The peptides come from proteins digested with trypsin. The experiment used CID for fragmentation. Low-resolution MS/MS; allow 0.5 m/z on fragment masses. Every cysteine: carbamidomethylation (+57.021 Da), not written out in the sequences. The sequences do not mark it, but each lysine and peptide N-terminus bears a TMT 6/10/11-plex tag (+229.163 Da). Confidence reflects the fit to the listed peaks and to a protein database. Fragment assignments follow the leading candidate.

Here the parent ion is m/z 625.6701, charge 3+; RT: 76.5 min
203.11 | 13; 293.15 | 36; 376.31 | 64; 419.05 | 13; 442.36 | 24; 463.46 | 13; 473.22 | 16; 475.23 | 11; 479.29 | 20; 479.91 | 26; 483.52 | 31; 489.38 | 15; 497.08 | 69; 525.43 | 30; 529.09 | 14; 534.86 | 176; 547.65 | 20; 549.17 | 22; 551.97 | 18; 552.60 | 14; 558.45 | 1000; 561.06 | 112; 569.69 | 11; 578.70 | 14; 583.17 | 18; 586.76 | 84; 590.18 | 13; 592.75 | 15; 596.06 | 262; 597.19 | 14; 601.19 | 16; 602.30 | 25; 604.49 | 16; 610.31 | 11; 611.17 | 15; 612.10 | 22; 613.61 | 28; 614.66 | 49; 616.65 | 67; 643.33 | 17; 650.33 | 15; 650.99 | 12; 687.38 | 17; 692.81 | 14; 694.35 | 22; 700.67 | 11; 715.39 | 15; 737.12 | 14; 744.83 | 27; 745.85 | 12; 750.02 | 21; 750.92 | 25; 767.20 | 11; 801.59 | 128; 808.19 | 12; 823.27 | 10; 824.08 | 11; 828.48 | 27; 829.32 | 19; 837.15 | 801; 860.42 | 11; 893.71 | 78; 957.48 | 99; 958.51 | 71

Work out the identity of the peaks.
- y11^2, 613.61
- b6^2, 483.52
- b11^2, 744.83
- b12^2 +L, 801.59
- b12^3, 534.86
- b13^2 +A, 837.15
- b13^3, 558.45
- b14^2 +L, 893.71
- b14^3, 596.06

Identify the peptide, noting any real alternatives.
LLGHWEEAAHDLALA - almost certain